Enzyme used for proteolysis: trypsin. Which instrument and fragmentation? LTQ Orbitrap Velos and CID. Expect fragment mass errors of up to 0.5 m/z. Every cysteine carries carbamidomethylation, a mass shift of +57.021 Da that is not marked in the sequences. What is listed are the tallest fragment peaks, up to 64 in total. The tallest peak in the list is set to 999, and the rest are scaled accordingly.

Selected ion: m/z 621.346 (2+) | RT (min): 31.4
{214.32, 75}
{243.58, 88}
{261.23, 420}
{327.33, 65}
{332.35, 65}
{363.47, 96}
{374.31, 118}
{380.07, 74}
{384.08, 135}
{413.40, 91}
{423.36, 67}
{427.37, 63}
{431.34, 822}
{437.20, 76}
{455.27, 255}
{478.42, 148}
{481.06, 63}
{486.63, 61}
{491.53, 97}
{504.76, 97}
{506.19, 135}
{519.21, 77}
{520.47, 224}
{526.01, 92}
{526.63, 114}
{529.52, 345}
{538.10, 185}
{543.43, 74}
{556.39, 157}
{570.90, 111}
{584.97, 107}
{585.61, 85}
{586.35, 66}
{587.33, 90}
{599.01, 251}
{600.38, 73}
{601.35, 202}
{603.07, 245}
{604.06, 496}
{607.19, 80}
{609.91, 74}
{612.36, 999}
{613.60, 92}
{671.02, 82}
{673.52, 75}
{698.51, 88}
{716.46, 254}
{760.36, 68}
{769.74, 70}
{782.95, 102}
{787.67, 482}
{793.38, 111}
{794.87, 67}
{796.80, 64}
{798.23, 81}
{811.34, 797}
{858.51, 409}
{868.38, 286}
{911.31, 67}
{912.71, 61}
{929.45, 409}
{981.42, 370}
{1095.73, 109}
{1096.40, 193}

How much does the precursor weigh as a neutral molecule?
1240.677 Da; that is (m/z − 1.00728) times 2.

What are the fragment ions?
y2+ 261.23 | y3+ 374.31 | b4+ 384.08 | y4-H2O+ 413.40 | a5+ 427.37 | y4+ 431.34 | b5-H2O+ 437.20 | b5+ 455.27 | y11++ 529.52 | y6+ 601.35 | precursor-H2O++ 612.36 | b8+ 698.51 | y7+ 716.46 | y8+ 787.67 | b9-H2O+ 793.38 | b9+ 811.34 | y9+ 858.51 | b10+ 868.38 | y10+ 929.45 | b11+ 981.42 | b12+ 1095.73

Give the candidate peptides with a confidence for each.
AIQAAADGLGLNK
Estimated confidence: very high, 99%